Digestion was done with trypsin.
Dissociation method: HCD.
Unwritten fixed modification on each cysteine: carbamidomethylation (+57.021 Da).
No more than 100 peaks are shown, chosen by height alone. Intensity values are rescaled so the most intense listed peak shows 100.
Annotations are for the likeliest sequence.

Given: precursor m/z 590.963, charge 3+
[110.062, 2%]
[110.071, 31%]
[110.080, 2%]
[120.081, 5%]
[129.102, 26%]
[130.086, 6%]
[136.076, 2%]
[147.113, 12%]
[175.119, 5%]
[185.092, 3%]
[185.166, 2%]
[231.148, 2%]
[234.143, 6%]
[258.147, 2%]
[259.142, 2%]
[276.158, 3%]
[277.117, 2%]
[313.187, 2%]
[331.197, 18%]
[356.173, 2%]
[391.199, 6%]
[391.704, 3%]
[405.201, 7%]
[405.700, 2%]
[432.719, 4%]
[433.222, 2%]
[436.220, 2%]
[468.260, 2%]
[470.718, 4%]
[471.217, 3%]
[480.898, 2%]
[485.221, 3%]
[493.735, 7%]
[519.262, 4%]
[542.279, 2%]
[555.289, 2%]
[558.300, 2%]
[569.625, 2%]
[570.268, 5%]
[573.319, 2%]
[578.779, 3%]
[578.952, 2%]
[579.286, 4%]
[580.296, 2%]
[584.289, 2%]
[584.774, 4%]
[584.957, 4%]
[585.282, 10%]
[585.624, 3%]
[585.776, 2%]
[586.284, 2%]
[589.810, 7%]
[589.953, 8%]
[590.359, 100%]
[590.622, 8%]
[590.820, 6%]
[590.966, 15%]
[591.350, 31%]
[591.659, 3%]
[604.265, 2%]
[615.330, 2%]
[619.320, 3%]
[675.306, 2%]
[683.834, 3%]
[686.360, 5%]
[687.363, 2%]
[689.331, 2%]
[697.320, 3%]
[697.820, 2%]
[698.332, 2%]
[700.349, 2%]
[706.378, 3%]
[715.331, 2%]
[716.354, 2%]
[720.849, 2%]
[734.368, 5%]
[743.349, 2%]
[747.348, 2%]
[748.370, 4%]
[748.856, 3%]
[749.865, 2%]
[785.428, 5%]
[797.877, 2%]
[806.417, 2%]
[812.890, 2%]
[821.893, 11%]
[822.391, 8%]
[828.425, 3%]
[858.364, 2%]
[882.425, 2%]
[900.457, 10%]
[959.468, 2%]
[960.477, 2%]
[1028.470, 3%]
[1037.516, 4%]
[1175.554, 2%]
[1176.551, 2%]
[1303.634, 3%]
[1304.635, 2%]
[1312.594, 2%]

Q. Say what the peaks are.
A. y1 (147.113), y2 (234.143), y3 (331.197), y4 (468.260), y5 (615.330), y6 (686.360), y7 (785.428), y8 (900.457), y9 (1037.516), y9^2 (519.262), y11^2 (619.320), y12^2 (683.834), y13^2 (748.370), y14^2 (821.893), b6 (734.368), b7^2 (436.220), b8^2 (493.735), b10^2 (578.779), b11 (1303.634), b12^2 (720.849), b14^2 (812.890), y1-H2O (129.102), y1-NH3 (130.086), y3-H2O (313.187), b2-NH3 (259.142), b5-NH3 (604.265), b6-H2O (716.354), b8-NH3^2 (485.221), b10-NH3^2 (570.268), a6 (706.378), precursor-H2O^3 (584.957), precursor-NH3^3 (585.282), precursor^3 (590.966), internal PS (185.092), internal FE (277.117), internal AFH (356.173), Imm-H (110.071), Imm-F (120.081), b10^2 13C (579.286), y6 13C (687.363), y14^2 13C (822.391), b11 13C (1304.635)

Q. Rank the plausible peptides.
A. KFEESIHDVAFHPSK
ID confidence: secure
Other possibilities: none close

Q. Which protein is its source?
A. Striatin (STRN, O43815, Homo sapiens), residues 750 to 764; number of other genes with the same peptide: 1.

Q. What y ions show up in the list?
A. y1, y2, y3, y4, y5, y6, y7, y8, y9, y11, y12, y13 and y14.